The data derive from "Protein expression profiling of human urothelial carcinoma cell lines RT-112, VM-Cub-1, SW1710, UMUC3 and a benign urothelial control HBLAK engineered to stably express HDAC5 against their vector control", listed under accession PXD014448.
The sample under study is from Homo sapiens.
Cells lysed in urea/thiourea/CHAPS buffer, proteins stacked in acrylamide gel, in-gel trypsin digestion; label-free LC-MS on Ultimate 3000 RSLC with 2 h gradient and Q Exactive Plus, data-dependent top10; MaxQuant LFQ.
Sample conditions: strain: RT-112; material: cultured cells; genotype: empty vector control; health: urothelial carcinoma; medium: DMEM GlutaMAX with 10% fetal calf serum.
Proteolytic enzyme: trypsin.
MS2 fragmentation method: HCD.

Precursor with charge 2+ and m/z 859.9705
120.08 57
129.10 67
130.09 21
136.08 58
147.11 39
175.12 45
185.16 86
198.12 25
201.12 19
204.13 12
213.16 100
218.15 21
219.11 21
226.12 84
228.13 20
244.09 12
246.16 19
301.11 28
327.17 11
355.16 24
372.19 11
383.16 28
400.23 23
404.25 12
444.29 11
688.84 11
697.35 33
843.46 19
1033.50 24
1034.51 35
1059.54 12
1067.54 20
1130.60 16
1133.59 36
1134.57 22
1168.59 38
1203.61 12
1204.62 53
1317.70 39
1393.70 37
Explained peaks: 129.10 -> y_1-H2O | 130.09 -> y_1-NH3 | 136.08 -> immonium Y | 147.11 -> y_1 | 185.16 -> a_2 | 201.12 -> y_2-NH3 | 213.16 -> b_2 | 218.15 -> y_2 | 327.17 -> internal-PQT | 404.25 -> y_4 | 688.84 -> y_13-NH3++ | 697.35 -> y_13++ | 1067.54 -> y_10 | 1168.59 -> y_11 | 1393.70 -> y_13
Best candidate: VILPQTSDAYQVSVAK
ID confidence: high, 90%
Other contenders: none
PTMs: none
Chemical formula: C77H127N19O25
Monoisotopic mass: 1717.9251 Da
Precursor mass error: +0.8 ppm
Intensity explained: 45%
Taxon: Homo sapiens
Measured neutral mass: 1717.926 Da
Likely co-fragmented peptide: QDGVLAVTC(cam)AQEGVIR/2 at m/z 858.44, with 175.12 -> y_1 | 244.09 -> b_2 | 301.11 -> b_3 | 444.29 -> y_4 | 1033.50 -> y_9 | 1203.61 -> y_11